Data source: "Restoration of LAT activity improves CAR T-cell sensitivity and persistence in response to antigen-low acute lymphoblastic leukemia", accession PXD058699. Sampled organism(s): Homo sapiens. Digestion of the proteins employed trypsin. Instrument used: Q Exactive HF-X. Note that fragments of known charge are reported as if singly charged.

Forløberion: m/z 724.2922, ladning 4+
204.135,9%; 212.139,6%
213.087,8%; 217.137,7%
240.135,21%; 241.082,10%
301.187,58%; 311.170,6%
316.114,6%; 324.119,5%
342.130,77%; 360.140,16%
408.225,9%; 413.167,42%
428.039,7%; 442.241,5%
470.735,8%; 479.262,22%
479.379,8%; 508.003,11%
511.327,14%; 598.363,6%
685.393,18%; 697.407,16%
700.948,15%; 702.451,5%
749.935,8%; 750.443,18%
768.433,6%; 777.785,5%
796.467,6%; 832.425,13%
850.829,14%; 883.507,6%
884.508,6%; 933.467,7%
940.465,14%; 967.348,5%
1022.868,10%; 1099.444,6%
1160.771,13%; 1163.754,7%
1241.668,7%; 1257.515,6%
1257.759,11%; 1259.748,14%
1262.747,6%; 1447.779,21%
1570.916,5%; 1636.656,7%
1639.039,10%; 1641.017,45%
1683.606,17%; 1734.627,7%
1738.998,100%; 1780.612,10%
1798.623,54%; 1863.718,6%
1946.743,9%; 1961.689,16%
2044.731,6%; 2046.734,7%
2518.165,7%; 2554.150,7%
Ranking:
1) GRLDS(+79.97)SEM(+15.99)DHSENEDYTM(+15.99)SSPLPGK	0.45
2) GRLDSS(+79.97)EM(+15.99)DHSENEDYTM(+15.99)SSPLPGK	0.30
3) GRLDSSEM(+15.99)DHS(+79.97)ENEDYTM(+15.99)SSPLPGK	0.20
Source protein: Sister chromatid cohesion protein PDS5 homolog B (PDS5B, Q9NTI5)
Position in protein: 1172-1196
Observed mass: 2893.140 Da
Fragment ions under the best match:
- 204.135: y2
- 301.187: y3
- 413.167: b7²⁺
- 442.241: b4
- 511.327: y5
- 598.363: y6
- 685.393: y7
- 777.785: b13²⁺
- 832.425: y8
- 850.829: b15-H3PO4²⁺
- 933.467: y9
- 1022.868: b17-H2O²⁺
- 1683.606: b14
- 1734.627: b15-CH4SO
- 1780.612: b15-H2O
- 1798.623: b15
- 1863.718: b16-H3PO4
- 1961.689: b16
- 2044.731: b17-H2O